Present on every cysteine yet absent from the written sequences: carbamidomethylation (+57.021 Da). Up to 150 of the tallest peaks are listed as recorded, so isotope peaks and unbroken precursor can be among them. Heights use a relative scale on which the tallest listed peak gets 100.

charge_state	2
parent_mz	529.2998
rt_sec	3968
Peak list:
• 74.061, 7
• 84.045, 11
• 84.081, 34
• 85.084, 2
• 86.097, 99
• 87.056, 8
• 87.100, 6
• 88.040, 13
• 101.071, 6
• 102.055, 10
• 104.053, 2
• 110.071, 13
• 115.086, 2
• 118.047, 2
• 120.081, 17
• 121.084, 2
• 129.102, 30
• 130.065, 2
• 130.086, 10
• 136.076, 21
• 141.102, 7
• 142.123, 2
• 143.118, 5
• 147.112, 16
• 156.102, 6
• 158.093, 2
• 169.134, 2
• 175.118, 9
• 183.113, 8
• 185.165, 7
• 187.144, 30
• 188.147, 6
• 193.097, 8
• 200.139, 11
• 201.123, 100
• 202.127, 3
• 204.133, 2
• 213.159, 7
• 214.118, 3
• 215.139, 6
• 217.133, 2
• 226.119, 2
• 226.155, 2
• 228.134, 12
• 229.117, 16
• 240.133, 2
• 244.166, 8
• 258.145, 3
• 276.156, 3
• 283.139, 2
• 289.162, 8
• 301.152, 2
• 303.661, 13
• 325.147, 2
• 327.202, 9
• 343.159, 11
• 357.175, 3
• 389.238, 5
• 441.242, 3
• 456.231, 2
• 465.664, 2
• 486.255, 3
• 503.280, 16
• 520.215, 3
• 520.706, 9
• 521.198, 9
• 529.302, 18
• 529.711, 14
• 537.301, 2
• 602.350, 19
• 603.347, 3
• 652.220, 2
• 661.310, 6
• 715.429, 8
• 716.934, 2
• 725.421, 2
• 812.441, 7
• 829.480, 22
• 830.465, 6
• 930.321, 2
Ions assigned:
ion	m/z
a2	201.123
immonium L/I	86.097
immonium K-NH3	84.081
y1-H2O	129.102
y7	829.480
y5	602.350
y1	147.112
b2	229.117
y4	503.280
a1	88.040
int. IN	228.134
int. IN-CO	200.139
b3	343.159
immonium E-H2O	84.045
y1-NH3	130.086
immonium E	102.055
int. NLV	327.202
y6	715.429
immonium N	87.056
int. LV	213.159
int. LV-CO	185.165
y7-NH3	812.441
immonium L/I M+1	87.100
y3	389.238
y2-H2O	258.145
y2	276.156
a2 M+1	202.127
int. NLE	357.175
y4-NH3	486.255
int. VN	214.118
int. NLVN	441.242
b5-H2O	537.301
b3-H2O	325.147
immonium K-NH3 M+1	85.084
Candidate peptides:
1. DINLVNLEK, high, 99%
PTMs: none
Molecular formula: C46H80N12O16
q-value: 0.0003
Source protein: Pantothenate kinase (coaA, Q8DU31)
Order not shown by the fragments: D1-I2

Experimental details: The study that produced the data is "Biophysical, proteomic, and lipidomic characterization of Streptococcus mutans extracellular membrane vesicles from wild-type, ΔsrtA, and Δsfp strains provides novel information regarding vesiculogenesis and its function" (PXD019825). Derived from Streptococcus mutans serotype C. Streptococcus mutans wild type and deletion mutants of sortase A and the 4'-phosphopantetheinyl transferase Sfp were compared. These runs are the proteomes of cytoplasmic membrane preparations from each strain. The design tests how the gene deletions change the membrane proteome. Recorded for this sample: material: cytoplasmic membrane; medium: Terleckyj defined medium; genotype: wild type. Proteins were proteolysed with trypsin. The peptides were measured on Q Exactive HF.